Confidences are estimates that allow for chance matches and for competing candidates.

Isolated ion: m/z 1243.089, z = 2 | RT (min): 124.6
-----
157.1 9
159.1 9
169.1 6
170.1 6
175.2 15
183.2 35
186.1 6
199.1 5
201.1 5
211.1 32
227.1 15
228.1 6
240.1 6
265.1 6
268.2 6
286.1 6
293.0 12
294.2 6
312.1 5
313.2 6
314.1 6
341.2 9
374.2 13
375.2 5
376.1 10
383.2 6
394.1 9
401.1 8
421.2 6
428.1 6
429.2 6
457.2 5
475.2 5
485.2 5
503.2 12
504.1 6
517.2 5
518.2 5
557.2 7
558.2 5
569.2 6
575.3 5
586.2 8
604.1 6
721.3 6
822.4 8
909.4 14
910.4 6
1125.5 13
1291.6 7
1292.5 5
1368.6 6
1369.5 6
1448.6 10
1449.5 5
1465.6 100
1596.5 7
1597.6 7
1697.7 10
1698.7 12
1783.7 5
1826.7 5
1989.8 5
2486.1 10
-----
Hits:
- GVEPIYETMPGWSESTFGVKDR - 0.99
Modified residues: none; Chemical formula: C111H165N27O36S; Theoretical neutral mass: 2484.1631 Da; Matched intensity: 45%; Cleavages seen: 14 of 21; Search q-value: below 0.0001; Protein's organism: Escherichia coli; Measured neutral mass: 2484.163 Da
Fragment ions:
-----
157.1 9 = b2
159.1 9 = imm(W)
169.1 6 = n/a
170.1 6 = n/a
175.2 15 = y1
183.2 35 = n/a
186.1 6 = n/a
199.1 5 = n/a
201.1 5 = n/a
211.1 32 = n/a
227.1 15 = n/a
228.1 6 = n/a
240.1 6 = n/a
265.1 6 = n/a
268.2 6 = b3-H2O
286.1 6 = b3
293.0 12 = n/a
294.2 6 = n/a
312.1 5 = n/a
313.2 6 = n/a
314.1 6 = n/a
341.2 9 = n/a
374.2 13 = n/a
375.2 5 = n/a
376.1 10 = n/a
383.2 6 = b4
394.1 9 = n/a
401.1 8 = y3-NH3
421.2 6 = n/a
428.1 6 = n/a
429.2 6 = n/a
457.2 5 = n/a
475.2 5 = n/a
485.2 5 = n/a
503.2 12 = n/a
504.1 6 = n/a
517.2 5 = y4
518.2 5 = n/a
557.2 7 = y5-NH3
558.2 5 = n/a
569.2 6 = n/a
575.3 5 = n/a
586.2 8 = n/a
604.1 6 = n/a
721.3 6 = y6
822.4 8 = y7
909.4 14 = y8
910.4 6 = y8 13C
1125.5 13 = y10
1291.6 7 = n/a
1292.5 5 = n/a
1368.6 6 = y12
1369.5 6 = y12 13C
1448.6 10 = y13-NH3
1449.5 5 = y13-NH3 13C
1465.6 100 = y13
1596.5 7 = n/a
1597.6 7 = n/a
1697.7 10 = y15
1698.7 12 = y15 13C
1783.7 5 = n/a
1826.7 5 = y16
1989.8 5 = y17
2486.1 10 = n/a
-----

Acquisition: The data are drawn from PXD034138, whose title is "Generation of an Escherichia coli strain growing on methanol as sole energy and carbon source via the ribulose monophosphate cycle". Source species: Escherichia coli. Protease for the digest: trypsin. The data come from Orbitrap Fusion Lumos. Fragment m/z values are accurate only to about 0.5.